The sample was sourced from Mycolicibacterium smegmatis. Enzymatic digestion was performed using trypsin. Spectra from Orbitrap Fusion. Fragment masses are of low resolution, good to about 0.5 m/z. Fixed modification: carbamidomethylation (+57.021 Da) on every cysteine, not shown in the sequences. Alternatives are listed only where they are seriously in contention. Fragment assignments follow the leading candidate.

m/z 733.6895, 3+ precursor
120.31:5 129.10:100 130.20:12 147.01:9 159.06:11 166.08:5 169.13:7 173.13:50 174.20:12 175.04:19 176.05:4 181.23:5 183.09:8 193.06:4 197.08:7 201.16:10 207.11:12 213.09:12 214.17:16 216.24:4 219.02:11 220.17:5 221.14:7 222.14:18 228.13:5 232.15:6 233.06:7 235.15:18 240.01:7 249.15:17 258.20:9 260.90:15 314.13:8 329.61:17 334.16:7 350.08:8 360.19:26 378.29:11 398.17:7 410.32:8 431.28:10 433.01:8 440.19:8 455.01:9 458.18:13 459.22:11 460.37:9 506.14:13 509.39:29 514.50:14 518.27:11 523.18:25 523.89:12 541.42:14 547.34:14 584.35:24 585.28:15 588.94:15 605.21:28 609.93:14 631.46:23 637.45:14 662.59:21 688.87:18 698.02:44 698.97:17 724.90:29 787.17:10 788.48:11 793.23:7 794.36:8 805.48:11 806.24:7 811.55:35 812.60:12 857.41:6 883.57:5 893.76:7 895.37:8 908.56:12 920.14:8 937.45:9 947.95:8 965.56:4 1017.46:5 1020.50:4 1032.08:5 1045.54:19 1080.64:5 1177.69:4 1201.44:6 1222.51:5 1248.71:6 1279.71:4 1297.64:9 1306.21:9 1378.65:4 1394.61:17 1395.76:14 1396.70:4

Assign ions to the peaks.
219.02 -> y2 +EA, 350.08 -> y3 +M, 584.35 -> y5 +PH, 1297.64 -> y11, 1394.61 -> y12 +P, 698.02 -> y12²⁺, 201.16 -> b2 +SI, 458.18 -> b4 +KE, 805.48 -> b7 +TFV, 1279.71 -> y11-H2O, 788.48 -> b7-NH3, 173.13 -> a2, 541.42 -> b5-H2O or y9-H2O²⁺, 120.31 -> F immonium, 1395.76 -> y12+i

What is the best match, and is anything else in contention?
* SIKETFVPPTNHTYPHMEA: confident

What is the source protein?
L-glutamate gamma-semialdehyde dehydrogenase (rocA, I7GET1), residues 524 to 542.

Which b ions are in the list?
b2, b4 and b7.

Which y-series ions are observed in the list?
y2, y3, y5, y11 and y12.

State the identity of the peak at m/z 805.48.
The peak at m/z 805.48 is b7: the first 7 residues (SIKETFV), charge 1+.